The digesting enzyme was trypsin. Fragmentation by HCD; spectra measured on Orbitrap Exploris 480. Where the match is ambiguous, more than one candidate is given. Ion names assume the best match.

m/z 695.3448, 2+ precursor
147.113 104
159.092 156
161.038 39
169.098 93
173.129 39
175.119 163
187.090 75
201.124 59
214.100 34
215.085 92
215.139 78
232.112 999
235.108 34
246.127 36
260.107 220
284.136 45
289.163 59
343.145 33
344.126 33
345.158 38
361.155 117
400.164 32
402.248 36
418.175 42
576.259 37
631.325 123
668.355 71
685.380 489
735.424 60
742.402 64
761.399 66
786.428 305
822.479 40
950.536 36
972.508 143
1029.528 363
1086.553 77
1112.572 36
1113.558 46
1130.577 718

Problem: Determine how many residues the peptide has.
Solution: A total of 11 residues.

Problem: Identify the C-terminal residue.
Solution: It is arginine (R).

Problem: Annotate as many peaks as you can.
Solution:
175.119	y1 +R
289.163	y2 +N
402.248	y3 +I
685.380	y5 +PW
786.428	y6 +T
972.508	y7 +W
1029.528	y8 +G
1130.577	y9 +T
260.107	b2 +C[+57.0215]V
361.155	b3 +T
418.175	b4 +G
668.355	y5-NH3
1112.572	y9-H2O
1113.558	y9-NH3
343.145	b3-H2O
400.164	b4-H2O
232.112	a2
173.129	int(VT-CO)
201.124	int(VT)
345.158	int(TGW)
159.092	imm. W

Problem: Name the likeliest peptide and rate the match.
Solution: C[+57.0215]VTGWTPWINR
Estimated confidence: 0.99

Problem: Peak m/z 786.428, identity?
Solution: Ion: y6. m/z: 786.428. Corresponds to the last 6 residues (TPWINR), charge 1+.

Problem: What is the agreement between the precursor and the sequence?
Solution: Error +6.5 ppm vs. calculated m/z 695.3402.

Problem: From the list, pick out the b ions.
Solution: b2, b3 and b4.

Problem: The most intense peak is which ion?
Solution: The ion a2 gives the peak at m/z 232.112; it corresponds to the first 2 residues (CV), charge 1+, minus CO.